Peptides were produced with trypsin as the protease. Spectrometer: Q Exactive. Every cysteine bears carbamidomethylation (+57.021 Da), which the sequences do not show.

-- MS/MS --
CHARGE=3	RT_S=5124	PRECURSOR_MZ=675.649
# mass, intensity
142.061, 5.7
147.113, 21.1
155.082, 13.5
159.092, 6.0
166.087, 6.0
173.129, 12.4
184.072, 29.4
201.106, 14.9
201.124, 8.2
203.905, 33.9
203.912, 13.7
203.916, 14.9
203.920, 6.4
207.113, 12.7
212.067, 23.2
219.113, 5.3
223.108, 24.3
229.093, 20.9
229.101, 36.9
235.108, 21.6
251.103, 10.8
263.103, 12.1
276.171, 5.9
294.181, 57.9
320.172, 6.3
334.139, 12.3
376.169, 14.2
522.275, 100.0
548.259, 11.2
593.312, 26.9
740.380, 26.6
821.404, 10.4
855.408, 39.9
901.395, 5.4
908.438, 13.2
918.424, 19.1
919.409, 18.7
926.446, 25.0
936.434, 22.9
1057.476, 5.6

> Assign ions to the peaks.
| m/z | ion |
|---|---|
| 147.113 | y1 +K |
| 294.181 | y2 +F |
| 522.275 | y4 +PM |
| 593.312 | y5 +A |
| 740.380 | y6 +F |
| 855.408 | y7 +D |
| 926.446 | y8 +A |
| 229.093 | b2 +NN |
| 548.259 | b4 +YR |
| 936.434 | b8 |
| 276.171 | y2-H2O |
| 908.438 | y8-H2O |
| 212.067 | b2-NH3 |
| 918.424 | b8-H2O |
| 919.409 | b8-NH3 |
| 155.082 | internal PG |
| 201.106 | internal PM-CO |
| 207.113 | internal FS-CO |
| 219.113 | internal FA |
| 223.108 | internal SY-CO |
| 229.101 | internal PM |
| 235.108 | internal FS |
| 251.103 | internal SY |
| 263.103 | internal DF |
| 320.172 | internal YR |
| 334.139 | internal ADF |
| 376.169 | internal PMF |

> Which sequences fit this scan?
NNYRPGFSYADFAPMFK
Confidence: firm